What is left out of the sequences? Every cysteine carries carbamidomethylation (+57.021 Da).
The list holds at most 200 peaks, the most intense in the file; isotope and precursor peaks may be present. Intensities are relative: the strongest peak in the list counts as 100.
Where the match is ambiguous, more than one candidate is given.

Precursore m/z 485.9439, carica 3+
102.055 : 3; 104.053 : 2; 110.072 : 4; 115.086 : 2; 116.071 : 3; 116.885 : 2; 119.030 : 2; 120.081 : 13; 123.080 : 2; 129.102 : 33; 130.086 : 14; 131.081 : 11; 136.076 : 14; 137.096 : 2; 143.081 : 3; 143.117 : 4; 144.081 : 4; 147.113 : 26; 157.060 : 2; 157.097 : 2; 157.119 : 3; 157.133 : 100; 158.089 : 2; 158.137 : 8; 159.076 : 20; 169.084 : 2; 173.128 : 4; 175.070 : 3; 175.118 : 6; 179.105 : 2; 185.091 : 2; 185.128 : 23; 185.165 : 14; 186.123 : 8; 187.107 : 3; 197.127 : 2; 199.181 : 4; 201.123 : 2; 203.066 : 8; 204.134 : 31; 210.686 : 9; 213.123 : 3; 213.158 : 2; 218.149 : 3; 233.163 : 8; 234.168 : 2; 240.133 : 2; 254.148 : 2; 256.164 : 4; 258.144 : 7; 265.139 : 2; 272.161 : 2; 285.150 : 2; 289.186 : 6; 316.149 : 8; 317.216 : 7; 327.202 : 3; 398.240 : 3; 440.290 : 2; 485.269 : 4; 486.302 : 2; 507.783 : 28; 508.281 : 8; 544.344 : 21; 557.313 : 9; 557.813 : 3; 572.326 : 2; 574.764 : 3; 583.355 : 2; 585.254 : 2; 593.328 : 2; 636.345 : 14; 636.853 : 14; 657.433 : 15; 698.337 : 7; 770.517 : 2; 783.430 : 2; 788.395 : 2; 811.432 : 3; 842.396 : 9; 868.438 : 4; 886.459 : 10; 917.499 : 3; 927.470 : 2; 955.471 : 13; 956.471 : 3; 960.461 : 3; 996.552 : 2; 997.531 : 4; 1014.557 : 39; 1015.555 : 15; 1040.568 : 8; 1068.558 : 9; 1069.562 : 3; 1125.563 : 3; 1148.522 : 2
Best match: AISAVPSRDELLGK (almost certain, 99%)
PTMs: none
Monoisotopic mass: 1454.8093 Da
Mass error: +0.4 ppm
Cleavages seen: 8 of 13
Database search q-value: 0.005
Observed mass: 1454.810 Da
Residues the ladder does not order: A1-I2, S7-L11
Peak labels: 102.055 imm. E | 129.102 y1-H2O | 130.086 y1-NH3 | 131.081 int. SA-CO | 147.113 y1 | 157.097 int. PS-CO | 157.133 a2 | 158.137 a2 isotope | 159.076 int. SA | 173.128 int. IS-CO | 185.091 int. PS | 185.128 b2 | 186.123 y2-H2O | 187.107 y2-NH3 | 197.127 int. VP | 201.123 int. IS | 204.134 y2 | 240.133 int. SAV-H2O | 254.148 b3-H2O | 258.144 int. SAV | 272.161 b3 | 317.216 y3 | 507.783 y9++ | 508.281 y9++ isotope | 557.313 y10++ | 557.813 y10++ isotope | 636.345 y12++ | 636.853 y12++ isotope | 917.499 y8 | 996.552 y9-H2O | 997.531 y9-NH3 | 1014.557 y9 | 1015.555 y9 isotope

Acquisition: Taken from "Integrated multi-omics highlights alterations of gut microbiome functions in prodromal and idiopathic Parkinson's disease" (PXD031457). Conditions of this sample: organism: human gut metagenome; material: feces; clinical group: idiopathic REM sleep behaviour disorder. Protease for the digest: trypsin. Instrument | Q Exactive HF.